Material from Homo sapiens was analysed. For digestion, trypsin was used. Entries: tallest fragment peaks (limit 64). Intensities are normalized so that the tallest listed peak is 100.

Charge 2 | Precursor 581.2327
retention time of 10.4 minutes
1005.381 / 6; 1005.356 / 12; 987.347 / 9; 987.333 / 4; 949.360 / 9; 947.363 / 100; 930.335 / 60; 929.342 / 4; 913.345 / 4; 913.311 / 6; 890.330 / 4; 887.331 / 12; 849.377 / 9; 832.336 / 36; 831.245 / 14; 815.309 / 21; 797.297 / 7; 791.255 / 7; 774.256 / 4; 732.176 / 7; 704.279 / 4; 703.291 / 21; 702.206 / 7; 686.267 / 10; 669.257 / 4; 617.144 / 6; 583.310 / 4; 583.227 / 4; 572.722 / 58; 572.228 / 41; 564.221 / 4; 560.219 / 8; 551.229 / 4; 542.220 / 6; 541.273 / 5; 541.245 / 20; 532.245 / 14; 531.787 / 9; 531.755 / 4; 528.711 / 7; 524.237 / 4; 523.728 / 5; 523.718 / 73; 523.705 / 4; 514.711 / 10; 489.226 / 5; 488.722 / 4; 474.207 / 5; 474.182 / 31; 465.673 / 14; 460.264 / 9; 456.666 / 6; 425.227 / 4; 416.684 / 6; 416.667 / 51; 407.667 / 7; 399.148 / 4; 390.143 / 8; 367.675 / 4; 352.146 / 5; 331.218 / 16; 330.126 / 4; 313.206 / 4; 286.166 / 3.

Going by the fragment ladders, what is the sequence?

The precursor at m/z 581.2327, charge 2+, has a neutral mass of 1160.451 Da.

Here is the y series, read from the C-terminus and starting from water plus a proton (19.018):
y2 331.218: +312.200 = possibly R + R
y3 460.264: +129.046 = E
y4 703.291: +243.027 = Y(+79.97)
y5 832.336: +129.045 = E
y6 947.363: +115.027 = D
From the final y ion to the whole peptide (MH+): 214.10 = a gap consistent with D + V

b ions: N-terminus first, starting mass one proton (1.007):
b? 330.126: +329.119 = unidentified residues
b? 702.206: +372.080 = unidentified residues
b? 831.245: +129.039 = E
b? 987.347: +156.102 = R
The whole peptide (MH+ - H2O) lies 156.10 above the last b ion, matching R

Reading, N- to C-terminus: [214.10 Da]DEY[Phospho]ERR (unresolved stretches are given as masses).

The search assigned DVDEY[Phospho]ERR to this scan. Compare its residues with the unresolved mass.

214.10 = DV (calculated 214.095)
The peptide's calculated mass is 1160.450 Da.

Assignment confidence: 0.99
Peak identities: y6 = 947.36, y7 2+ = 523.72, y6-NH3 = 930.34, p-NH3 2+ = 572.72, y5 2+ = 416.67, p-H2O 2+ = 572.23, y5 = 832.34, y6 2+ = 474.18, y4 = 703.29, y5-NH3 = 815.31, y2 = 331.22, y6-NH3 2+ = 465.67, p-H3PO4 2+ = 532.25, b6 = 831.25, y7-H2O 2+ = 514.71, y4-NH3 = 686.27, y3 = 460.26, b7 = 987.35, b5 = 702.21, y5-H2O 2+ = 407.67, int DEY[Phospho]E = 617.14, y4 2+ = 352.15, b3 = 330.13, y6-H2O = 929.34, y2-H2O = 313.21